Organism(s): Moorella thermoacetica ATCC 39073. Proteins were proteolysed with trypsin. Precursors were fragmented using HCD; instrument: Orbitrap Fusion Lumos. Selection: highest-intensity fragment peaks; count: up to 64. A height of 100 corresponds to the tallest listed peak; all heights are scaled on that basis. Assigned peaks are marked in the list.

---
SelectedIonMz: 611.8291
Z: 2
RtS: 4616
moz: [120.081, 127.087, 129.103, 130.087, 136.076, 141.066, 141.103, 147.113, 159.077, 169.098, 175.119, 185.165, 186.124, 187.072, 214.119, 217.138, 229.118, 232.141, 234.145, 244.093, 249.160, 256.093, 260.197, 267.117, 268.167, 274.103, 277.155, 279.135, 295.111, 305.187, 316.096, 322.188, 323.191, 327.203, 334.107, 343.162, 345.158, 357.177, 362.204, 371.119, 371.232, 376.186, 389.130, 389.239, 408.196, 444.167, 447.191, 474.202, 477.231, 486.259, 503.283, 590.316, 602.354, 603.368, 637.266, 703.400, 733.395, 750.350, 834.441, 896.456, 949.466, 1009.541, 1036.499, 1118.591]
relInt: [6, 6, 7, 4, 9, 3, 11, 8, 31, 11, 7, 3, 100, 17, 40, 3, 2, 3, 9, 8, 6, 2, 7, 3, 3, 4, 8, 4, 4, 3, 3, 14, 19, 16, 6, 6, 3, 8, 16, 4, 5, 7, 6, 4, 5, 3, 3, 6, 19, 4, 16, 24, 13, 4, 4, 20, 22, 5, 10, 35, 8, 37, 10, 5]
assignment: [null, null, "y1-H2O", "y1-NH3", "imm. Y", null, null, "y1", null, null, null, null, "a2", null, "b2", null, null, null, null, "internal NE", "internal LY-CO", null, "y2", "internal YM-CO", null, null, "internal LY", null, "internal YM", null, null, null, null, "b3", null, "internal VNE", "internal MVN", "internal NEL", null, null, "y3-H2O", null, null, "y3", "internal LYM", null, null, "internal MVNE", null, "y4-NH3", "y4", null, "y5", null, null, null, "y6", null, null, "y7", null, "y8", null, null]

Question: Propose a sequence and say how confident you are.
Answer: NVLYMVNELK
Match probability: 99%